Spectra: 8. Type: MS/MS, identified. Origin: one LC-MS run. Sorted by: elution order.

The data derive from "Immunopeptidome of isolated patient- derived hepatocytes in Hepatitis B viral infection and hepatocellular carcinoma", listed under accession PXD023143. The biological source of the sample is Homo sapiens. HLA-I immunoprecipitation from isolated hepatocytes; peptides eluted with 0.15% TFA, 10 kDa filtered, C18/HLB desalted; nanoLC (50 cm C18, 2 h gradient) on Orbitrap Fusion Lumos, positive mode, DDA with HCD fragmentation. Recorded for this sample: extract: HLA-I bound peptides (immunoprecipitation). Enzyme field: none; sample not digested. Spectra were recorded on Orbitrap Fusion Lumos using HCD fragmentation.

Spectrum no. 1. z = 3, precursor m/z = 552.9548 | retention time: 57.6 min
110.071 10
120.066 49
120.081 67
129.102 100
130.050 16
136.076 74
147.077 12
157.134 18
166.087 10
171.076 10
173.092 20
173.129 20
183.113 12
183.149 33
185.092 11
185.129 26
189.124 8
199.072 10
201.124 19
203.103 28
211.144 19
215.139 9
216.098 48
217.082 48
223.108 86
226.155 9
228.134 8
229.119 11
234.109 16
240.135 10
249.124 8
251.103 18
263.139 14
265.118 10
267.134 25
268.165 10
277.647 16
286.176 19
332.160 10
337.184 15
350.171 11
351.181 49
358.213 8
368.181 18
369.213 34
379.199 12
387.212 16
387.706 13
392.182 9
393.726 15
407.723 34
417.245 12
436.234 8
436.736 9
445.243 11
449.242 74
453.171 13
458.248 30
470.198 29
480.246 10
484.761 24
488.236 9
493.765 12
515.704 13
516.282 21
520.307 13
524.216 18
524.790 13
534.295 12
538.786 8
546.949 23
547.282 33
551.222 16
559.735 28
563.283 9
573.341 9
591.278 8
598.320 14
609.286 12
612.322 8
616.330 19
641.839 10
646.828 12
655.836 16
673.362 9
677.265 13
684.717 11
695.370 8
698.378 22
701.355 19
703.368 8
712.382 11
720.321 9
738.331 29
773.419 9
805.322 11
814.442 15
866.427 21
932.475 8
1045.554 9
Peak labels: y1 (120.066), y2 (234.109), y9++ (524.790), b2 (251.103), b3 (379.199), b4 (480.246), b5 (609.286), b6 (738.331), b7 (866.427), b9++ (538.786), b10++ (612.322), b11++ (655.836), b12++ (712.382), y2-H2O (216.098), y2-NH3 (217.082), y5-H2O (563.283), y7-H2O (773.419), y12-NH3++ (695.370), b5-H2O (591.278), b6-H2O (720.321), b11-H2O++ (646.828), b12-H2O++ (703.368), a2 (223.108), precursor-H2O+++ (546.949), precursor-NH3+++ (547.282), internal PIF (358.213), internal PIFS (445.243), internal KTEE (488.236), immonium F (120.081), immonium Y (136.076)
Peptide candidates:
  SYKTEEKPIFSLNT: 99%
Modifications: none; Mass error: +1.2 ppm; Bonds covered: 11 of 13; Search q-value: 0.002; Protein match: ATP synthase F(1) complex subunit gamma, mitochondrial (ATP5F1C, P36542)

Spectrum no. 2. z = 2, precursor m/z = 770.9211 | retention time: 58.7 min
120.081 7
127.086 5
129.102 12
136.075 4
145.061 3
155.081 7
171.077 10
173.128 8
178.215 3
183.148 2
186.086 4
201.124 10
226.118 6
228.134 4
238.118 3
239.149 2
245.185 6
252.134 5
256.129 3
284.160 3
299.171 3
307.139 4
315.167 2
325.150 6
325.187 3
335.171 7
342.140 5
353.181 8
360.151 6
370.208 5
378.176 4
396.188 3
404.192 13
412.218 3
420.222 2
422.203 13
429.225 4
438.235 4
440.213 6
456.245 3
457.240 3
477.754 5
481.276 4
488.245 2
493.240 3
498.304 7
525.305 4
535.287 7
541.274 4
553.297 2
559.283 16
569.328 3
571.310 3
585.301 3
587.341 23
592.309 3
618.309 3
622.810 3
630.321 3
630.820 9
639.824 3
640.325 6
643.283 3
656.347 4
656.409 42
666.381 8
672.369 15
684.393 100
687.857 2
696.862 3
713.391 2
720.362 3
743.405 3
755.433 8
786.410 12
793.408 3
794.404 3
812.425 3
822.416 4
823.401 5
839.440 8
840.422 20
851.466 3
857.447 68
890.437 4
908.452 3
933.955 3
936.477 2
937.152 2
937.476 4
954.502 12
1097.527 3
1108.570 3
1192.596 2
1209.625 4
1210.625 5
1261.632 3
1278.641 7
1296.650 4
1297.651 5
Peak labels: y2 (245.185), y6 (587.341), y7 (684.393), y8 (755.433), b2 (145.061), b4 (360.151), b5 (488.245), b6 (559.283), b7 (672.369), b8 (786.410), b9 (857.447), b9++ (429.225), b10 (954.502), b10++ (477.754), b12 (1108.570), b13 (1209.625), b14 (1296.650), y6-H2O (569.328), y7-H2O (666.381), y9-H2O (851.466), b4-H2O (342.140), b6-H2O (541.274), b9-H2O (839.440), b9-NH3 (840.422), b9-H2O++ (420.222), b10-NH3 (937.476), b13-NH3 (1192.596), b14-H2O (1278.641), b14-H2O++ (639.824), b14-NH3++ (640.325), b15-NH3++ (696.862), internal PG-CO (127.086), internal PG (155.081), internal SL-CO (173.128), internal NA (186.086), internal SL (201.124), internal LN (228.134), internal PGT-H2O (238.118), internal PPG (252.134), internal PGT (256.129), internal ALN (299.171), internal PPGT (353.181), internal ALNA (370.208), internal PPGTS (440.213), internal PGTSL (456.245), internal PPGTSL (553.297), b13 13C (1210.625), b14 13C (1297.651)
Peptide candidates:
  SGSQKALNAPPGTSLI: 99%
Modifications: none; Mass error: +1.3 ppm; Bonds covered: 11 of 15; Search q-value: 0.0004; Protein match: Alanine--glyoxylate aminotransferase (AGXT, P21549)

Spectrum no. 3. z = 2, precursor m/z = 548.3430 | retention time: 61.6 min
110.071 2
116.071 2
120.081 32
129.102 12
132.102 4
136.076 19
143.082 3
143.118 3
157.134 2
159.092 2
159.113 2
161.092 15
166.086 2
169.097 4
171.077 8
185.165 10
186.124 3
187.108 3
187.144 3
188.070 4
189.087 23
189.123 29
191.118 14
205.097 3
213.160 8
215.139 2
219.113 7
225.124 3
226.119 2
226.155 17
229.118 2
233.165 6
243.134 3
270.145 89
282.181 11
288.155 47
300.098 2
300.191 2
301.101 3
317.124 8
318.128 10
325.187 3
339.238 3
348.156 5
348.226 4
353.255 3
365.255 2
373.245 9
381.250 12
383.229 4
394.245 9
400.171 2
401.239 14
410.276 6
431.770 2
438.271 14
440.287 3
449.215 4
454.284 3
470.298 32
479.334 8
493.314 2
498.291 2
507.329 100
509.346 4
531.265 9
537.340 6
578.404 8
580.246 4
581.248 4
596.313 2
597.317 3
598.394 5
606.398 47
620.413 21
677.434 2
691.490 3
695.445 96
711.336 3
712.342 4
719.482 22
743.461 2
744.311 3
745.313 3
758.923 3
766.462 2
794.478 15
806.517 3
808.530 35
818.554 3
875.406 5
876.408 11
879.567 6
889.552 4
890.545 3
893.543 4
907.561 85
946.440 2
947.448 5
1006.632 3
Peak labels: y2 (189.123), y4 (373.245), y5 (470.298), y6 (598.394), y7 (695.445), y7++ (348.226), y8 (808.530), b2 (189.087), b3 (288.155), b4 (401.239), b5 (498.291), b8 (794.478), b9 (907.561), b9++ (454.284), b10 (1006.632), b2-H2O (171.077), b3-H2O (270.145), b4-H2O (383.229), b9-H2O (889.552), a2 (161.092), a9 (879.567), internal SV-CO (159.113), internal PA (169.097), internal VL-CO (185.165), internal SV (187.108), internal VL (213.160), internal PK (226.155), internal PAL (282.181), internal SVL (300.191), internal LPK (339.238), internal PALV (381.250), internal PKPA (394.245), internal KPAL (410.276), internal PKPAL (507.329), internal PKPALV (606.398)
Peptide candidates:
  TSVLPKPALVA: 99%
Modifications: none; Mass error: +1.4 ppm; Bonds covered: 9 of 10; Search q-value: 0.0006; Protein match: Carbamoyl-phosphate synthase [ammonia], mitochondrial (CPS1, P31327)

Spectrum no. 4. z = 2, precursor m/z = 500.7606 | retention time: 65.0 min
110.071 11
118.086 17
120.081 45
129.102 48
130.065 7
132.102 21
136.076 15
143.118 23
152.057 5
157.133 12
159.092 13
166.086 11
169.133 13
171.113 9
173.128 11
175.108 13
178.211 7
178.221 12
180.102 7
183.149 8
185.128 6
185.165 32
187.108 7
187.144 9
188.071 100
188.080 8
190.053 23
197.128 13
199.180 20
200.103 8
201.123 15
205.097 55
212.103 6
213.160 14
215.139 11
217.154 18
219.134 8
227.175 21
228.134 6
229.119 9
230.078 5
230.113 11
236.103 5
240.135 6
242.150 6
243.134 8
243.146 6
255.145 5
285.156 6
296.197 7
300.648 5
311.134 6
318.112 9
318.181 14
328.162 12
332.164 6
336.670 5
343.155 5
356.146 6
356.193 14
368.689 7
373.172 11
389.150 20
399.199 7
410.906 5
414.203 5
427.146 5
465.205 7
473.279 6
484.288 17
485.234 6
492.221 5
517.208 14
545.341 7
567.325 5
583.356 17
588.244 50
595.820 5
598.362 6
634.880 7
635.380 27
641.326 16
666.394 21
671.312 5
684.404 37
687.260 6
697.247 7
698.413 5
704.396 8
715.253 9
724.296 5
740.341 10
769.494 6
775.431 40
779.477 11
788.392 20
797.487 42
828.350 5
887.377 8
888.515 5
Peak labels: y1 (118.086), y2 (217.154), b1 (190.053), b2 (318.112), b3 (389.150), b4 (517.208), b5 (588.244)
Peptide candidates:
  [Acetyl]-M[Oxidation]QAQAPVVV: 90%
Modifications: acetylation on the N-terminus and oxidation on M1; Mass error: +0.7 ppm; Bonds covered: 7 of 8; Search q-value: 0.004; Protein match: Placenta-specific gene 8 protein (PLAC8, Q9NZF1)
Another precursor seems to contribute: KAGQVVTIW, 2+, precursor 501.29. Ions: y1 (205.097), y2 (318.181), b5 (484.288), b6 (583.356), b7 (684.404), b8 (797.487)

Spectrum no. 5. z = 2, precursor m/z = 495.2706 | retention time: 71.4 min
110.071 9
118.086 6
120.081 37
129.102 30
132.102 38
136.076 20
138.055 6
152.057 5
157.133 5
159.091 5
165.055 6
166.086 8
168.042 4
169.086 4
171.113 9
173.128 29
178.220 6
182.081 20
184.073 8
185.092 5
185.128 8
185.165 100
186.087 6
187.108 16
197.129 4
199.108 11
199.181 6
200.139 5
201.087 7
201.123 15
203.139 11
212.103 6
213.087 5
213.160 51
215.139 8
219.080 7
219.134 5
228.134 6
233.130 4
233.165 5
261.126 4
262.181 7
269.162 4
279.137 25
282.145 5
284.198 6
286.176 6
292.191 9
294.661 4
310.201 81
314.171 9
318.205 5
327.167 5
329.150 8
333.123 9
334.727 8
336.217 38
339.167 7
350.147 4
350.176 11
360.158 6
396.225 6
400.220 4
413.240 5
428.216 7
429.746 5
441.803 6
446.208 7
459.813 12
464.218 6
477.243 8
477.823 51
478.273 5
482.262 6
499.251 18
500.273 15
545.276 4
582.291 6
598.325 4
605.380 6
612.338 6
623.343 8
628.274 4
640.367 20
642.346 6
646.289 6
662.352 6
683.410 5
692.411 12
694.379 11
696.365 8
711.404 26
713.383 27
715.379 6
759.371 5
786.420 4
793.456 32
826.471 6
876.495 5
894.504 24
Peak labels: y1 (132.102), y2 (279.137), y3 (350.176), y4 (464.218), b2 (213.160), b3 (284.198), b4 (413.240), b6 (640.367), b7 (711.404), y2-CH4SO (215.139), y2-H2O (261.126), y3-CH4SO (286.176), y4-CH4SO (400.220), y4-H2O (446.208), y6-CH4SO (642.346), y7-CH4SO (713.383), y7-H2O (759.371), y8-CH4SO (826.471), b6-NH3 (623.343), b7-NH3 (694.379), a2 (185.165), a7 (683.410), internal LAE (314.171), internal NAM[Oxidation] (333.123), internal AELN (428.216)
Peptide candidates:
  VLAELNAM[Oxidation]L: 99%
Modifications: oxidation on M8; Mass error: +0.3 ppm; Bonds covered: 7 of 8; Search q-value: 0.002; Protein match: Beta-2-syntrophin (SNTB2, Q13425)

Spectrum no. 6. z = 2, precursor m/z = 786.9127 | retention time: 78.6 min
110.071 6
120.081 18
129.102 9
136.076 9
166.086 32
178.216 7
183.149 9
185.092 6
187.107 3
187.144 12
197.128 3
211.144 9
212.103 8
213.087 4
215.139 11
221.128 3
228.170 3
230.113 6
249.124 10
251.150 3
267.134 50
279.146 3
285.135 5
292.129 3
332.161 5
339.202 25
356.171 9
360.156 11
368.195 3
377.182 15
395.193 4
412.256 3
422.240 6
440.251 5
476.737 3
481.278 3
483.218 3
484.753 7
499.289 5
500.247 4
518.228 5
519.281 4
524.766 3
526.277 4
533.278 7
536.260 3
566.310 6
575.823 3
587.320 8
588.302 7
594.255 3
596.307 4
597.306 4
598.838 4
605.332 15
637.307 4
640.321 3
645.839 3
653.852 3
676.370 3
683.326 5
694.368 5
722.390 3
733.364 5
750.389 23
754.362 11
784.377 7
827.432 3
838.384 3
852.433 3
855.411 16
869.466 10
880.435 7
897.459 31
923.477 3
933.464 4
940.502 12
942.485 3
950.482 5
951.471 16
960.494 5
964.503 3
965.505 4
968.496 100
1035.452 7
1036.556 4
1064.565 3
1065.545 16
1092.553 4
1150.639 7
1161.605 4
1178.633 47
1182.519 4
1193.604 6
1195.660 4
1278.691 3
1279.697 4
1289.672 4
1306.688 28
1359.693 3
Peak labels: y1 (166.086), y2 (267.134), y3 (395.193), y5 (605.332), y6 (676.370), y8 (960.494), b2 (215.139), b5 (500.247), b7 (750.389), b8 (897.459), b9 (968.496), b9++ (484.753), b10 (1065.545), b10++ (533.278), b11 (1178.633), b12 (1306.688), b12++ (653.852), y2-H2O (249.124), y3-H2O (377.182), y5-H2O (587.320), y5-NH3 (588.302), y8-H2O (942.485), b2-H2O (197.128), b5-NH3 (483.218), b6-NH3 (596.307), b7-NH3 (733.364), b8-NH3 (880.435), b9-H2O (950.482), b9-NH3 (951.471), b10-NH3++ (524.766), b11-NH3 (1161.605), b12-NH3 (1289.672), a2 (187.144), a7 (722.390), a8 (869.466), a9 (940.502), a11 (1150.639), a12 (1278.691), internal PL-CO (183.149), internal PL (211.144), internal QT-H2O (212.103), internal QT (230.113), internal IH (251.150), internal HF (285.135), internal PLQ (339.202), internal HFA (356.171), internal PLQT (440.251), immonium H (110.071), immonium F (120.081), a12 13C (1279.697)
Peptide candidates:
  ITNNGIHFAPLQTF: 99%
Modifications: none; Mass error: +0.8 ppm; Bonds covered: 10 of 13; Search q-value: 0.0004; Protein match: Short/branched chain specific acyl-CoA dehydrogenase, mitochondrial (ACADSB, P45954)

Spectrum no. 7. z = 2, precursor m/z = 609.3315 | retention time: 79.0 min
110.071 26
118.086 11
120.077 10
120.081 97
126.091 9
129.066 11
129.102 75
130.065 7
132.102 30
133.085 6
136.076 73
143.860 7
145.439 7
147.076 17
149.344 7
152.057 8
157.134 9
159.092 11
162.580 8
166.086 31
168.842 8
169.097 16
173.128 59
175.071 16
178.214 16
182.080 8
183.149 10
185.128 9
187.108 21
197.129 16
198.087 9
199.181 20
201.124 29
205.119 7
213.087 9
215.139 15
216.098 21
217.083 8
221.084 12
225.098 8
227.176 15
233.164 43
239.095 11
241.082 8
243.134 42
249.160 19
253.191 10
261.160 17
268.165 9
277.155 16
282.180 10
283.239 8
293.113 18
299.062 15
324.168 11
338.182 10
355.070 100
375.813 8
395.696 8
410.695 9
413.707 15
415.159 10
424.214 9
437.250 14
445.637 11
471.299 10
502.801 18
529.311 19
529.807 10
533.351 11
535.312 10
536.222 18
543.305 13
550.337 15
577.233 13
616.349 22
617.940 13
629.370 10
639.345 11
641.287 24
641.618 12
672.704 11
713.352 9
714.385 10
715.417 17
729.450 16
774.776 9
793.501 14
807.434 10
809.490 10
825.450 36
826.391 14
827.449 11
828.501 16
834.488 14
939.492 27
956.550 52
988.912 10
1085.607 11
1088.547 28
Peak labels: y1 (166.086), y4 (529.311), y5 (616.349), y6 (715.417), y7 (828.501), y8 (956.550), b2 (175.071), b8 (826.391), b8++ (413.707), b9 (939.492), y2-H2O (261.160), a2 (147.076), internal VSH (324.168), internal SHL (338.182), internal LVSH (437.250), immonium H (110.071), immonium F (120.081)
Peptide candidates:
  SSSQLVSHLLF: 99%
Modifications: none; Mass error: +2.7 ppm; Bonds covered: 9 of 10; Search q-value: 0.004; Protein match: Zinc finger FYVE domain-containing protein 26 (ZFYVE26, Q68DK2)

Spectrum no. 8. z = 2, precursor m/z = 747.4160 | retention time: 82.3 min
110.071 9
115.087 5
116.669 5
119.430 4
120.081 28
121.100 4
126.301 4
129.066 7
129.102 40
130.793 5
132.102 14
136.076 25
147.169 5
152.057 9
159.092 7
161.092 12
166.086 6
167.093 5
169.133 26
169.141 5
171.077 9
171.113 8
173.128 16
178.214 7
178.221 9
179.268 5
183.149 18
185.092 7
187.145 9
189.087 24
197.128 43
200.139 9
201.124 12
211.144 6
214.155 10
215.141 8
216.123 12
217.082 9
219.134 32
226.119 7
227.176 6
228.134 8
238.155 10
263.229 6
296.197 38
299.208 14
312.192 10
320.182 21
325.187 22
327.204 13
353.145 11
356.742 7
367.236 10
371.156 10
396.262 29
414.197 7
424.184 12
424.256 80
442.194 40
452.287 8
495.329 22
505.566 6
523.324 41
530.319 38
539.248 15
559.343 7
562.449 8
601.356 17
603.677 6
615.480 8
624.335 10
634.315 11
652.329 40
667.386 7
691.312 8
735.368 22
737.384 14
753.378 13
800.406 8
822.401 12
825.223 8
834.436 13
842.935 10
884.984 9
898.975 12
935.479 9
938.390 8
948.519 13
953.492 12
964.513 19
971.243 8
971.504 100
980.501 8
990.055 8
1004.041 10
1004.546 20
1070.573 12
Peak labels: y1 (132.102), y2 (219.134), y3 (320.182), y5 (530.319), y6 (601.356), y10 (971.504), y11 (1070.573), b2 (129.066), b3 (228.134), b4 (325.187), b5 (424.256), b6 (523.324), b11 (964.513), y2-H2O (201.124), y10-H2O (953.492), a3 (200.139), a5 (396.262), a6 (495.329), internal VPV (296.197), internal PIT (312.192), internal PGTD (371.156), internal PGTDA (442.194), internal PGTDAP (539.248)
Peptide candidates:
  AGVPVVPGTDAPITSL: 99%
Modifications: none; Mass error: +2.5 ppm; Bonds covered: 10 of 15; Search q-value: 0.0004; Protein match: Pyruvate carboxylase, mitochondrial (PC, P11498)